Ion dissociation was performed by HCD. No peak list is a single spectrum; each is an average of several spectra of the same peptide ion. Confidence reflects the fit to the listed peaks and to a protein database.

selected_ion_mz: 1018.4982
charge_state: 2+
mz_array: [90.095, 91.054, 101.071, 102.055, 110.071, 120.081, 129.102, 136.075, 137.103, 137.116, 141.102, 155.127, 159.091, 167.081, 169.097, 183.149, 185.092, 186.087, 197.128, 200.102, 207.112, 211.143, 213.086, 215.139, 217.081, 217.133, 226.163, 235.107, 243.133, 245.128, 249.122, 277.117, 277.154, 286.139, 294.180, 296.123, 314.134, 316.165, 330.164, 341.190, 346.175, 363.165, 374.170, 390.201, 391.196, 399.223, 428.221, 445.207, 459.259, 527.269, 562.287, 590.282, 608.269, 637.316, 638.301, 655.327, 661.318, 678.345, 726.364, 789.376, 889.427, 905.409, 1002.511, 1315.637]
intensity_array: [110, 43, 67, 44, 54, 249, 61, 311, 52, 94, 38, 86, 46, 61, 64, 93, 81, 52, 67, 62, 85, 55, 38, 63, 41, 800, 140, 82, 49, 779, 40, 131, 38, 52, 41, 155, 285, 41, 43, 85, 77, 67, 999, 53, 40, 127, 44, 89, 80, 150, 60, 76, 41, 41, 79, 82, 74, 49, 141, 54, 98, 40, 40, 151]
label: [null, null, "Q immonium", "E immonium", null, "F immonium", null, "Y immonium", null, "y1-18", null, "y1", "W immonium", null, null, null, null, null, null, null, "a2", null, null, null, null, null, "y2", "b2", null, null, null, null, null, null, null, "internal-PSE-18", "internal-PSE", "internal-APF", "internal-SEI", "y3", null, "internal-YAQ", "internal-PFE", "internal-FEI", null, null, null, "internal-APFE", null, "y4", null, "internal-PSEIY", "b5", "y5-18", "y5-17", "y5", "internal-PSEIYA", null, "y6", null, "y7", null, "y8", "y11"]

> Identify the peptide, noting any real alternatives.
1) YAPFEIPSEIYAQWDAK[Label:13C(6)15N(2)] (99%)

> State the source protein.
Transketolase 1 (tktA, P27302), residues 281 to 297.

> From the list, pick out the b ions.
b2 and b5.